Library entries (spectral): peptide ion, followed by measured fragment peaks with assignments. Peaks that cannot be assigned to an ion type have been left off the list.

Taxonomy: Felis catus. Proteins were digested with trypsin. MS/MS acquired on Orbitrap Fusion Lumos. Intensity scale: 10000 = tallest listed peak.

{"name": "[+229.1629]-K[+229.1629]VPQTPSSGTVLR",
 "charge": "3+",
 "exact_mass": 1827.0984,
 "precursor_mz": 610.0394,
 "mass_to_charge": [175.118,230.169,294.217,343.750,456.306,506.830,587.427,604.364,686.491,712.415,719.395,721.422,761.951,770.951,816.454,917.504,1142.610,1241.675],
 "ab": [3443,10000,3674,5295,5739,6337,2617,2753,2350,2716,2343,6357,2444,2012,8297,2372,8958,2858],
 "ion": ["y1","tag ion","b1++","b2++","b4++","b5++","b1","parent-NH3+++","b2","b10-H2O++","y7","b10++","b11-H2O++","b11++","y8","y9","y11","y12"]}
Assignment confidence: high

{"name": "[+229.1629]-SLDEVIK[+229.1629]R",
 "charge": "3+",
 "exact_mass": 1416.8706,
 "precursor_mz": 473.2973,
 "mass_to_charge": [175.118,230.169,317.202,372.767,430.285,437.288,515.349,545.311,622.379,628.432,646.359,674.353,773.420],
 "ab": [4396,10000,1154,5324,1216,9554,2307,7679,2467,2103,1124,6095,2528],
 "ion": ["y1","tag ion","b1","y4++","b2","y5++","y2-NH3","b3","b7++","y3-NH3","a4","b4","b5"]}
Assignment confidence: high

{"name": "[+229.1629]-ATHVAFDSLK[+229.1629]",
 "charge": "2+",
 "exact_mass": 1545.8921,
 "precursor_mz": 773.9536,
 "mass_to_charge": [230.170,273.211,301.207,376.275,402.254,539.312,576.390,638.381,709.419,838.489,909.520,910.525,971.504],
 "ab": [10000,1337,2698,3350,2102,5613,4078,2479,1538,1310,3830,4194,1553],
 "ion": ["tag ion","a1","b1","y1","b2","b3","y3","b4","b5","y5","y6","y6 isotope","b7"]}
Assignment confidence: high

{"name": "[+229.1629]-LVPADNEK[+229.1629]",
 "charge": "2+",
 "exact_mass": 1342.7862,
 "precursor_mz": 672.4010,
 "mass_to_charge": [230.169,315.259,343.253,376.275,414.327,442.321,451.741,505.317,619.359,725.437,734.385,805.421,885.450,902.474,968.520,1001.542],
 "ab": [5000,2108,6313,1486,1487,5337,627,335,2891,1414,561,579,362,10000,385,2124],
 "ion": ["tag ion","a1","b1","y1","a2","b2","y6++","y2","y3","b5","y4","y5","y6-NH3","y6","b7","y7"]}
Assignment confidence: high

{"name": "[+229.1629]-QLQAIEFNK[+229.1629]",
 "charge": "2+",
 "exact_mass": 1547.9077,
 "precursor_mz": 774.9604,
 "mass_to_charge": [120.080,230.169,358.229,376.275,471.312,599.368,637.386,670.410,766.437,783.493,912.532,950.550,1078.604,1191.684],
 "ab": [1379,10000,2123,8081,1343,2268,1163,2173,2791,1395,1740,1246,1046,1117],
 "ion": ["Imm-F","tag ion","b1","y1","b2","b3","y3","b4","y4","b5","b6","y6","y7","y8"]}
Assignment confidence: high

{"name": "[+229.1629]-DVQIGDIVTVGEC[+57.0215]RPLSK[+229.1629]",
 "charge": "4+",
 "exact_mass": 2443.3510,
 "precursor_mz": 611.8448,
 "mass_to_charge": [173.127,183.112,201.122,230.169,286.138,345.195,376.274,429.231,444.264,463.306,495.290,544.328,559.811,572.322,588.322,637.856,673.442,685.405,688.380,728.909,737.913,742.427,794.454,851.968,857.453,880.478,970.536,1152.645],
 "ab": [772,289,557,837,817,500,608,335,1130,380,1660,277,629,5200,5981,3333,1941,788,9380,513,4102,649,491,459,10000,620,1846,413],
 "ion": ["int VT-CO","int VT-H2O","int VT","tag ion","int IGD","b1","y1","int DIVT","b2","y2","y6++","a3","y7++","b3","y8++","y9++","y4","b4","y10++","y11-H2O++","y11++","b5","y12++","y13++","b6","y14++","b7","b9-H2O"]}
Assignment confidence: high